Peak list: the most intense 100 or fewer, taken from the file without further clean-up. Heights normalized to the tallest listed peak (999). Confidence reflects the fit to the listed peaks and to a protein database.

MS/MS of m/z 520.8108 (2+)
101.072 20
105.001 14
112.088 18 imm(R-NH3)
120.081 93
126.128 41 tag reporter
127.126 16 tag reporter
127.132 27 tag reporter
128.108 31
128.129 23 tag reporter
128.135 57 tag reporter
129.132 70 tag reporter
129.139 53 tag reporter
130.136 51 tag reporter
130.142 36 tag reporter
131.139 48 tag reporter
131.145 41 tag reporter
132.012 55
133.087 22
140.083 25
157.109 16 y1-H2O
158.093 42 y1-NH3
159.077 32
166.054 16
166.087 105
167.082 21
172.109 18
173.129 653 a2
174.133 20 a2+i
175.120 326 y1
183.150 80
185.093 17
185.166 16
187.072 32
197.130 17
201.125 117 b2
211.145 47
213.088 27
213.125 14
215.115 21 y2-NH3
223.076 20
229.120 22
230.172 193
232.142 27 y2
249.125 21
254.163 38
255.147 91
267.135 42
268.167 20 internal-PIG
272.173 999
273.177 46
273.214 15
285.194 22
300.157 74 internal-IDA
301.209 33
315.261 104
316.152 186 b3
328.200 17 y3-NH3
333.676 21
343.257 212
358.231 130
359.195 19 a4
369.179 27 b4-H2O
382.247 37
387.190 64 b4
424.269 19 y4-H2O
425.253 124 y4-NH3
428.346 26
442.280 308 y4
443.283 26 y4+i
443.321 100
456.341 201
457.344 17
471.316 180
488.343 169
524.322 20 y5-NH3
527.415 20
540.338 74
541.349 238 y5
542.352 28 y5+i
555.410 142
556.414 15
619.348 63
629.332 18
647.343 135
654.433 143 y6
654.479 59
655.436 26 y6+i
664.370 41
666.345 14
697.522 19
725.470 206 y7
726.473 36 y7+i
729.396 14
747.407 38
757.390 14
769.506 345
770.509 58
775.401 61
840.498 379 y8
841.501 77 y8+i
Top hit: SIDAIVPIGR
ID confidence: 99%
Formula: C46H81N13O14
Monoisotopic mass: 1039.6026 Da
Error: +4.3 ppm
Explained intensity: 45%
Bonds covered: 7 of 9
Protein's organism: Desulfitobacterium hafniense
Neutral mass: 1039.607 Da

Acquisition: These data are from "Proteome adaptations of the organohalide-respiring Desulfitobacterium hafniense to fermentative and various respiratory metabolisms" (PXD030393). The sample was prepared from Desulfitobacterium hafniense DCB-2. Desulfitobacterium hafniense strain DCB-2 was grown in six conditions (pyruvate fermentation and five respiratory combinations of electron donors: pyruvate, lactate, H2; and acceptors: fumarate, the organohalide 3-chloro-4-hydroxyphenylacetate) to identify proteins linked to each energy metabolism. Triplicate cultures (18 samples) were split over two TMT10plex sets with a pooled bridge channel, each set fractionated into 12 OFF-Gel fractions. Recorded for this sample: strain: DCB-2; material: cells; extract: OFF-Gel peptide fraction; fraction: 05. Enzyme used for proteolysis: trypsin. Which instrument and fragmentation? Orbitrap Fusion Lumos and HCD.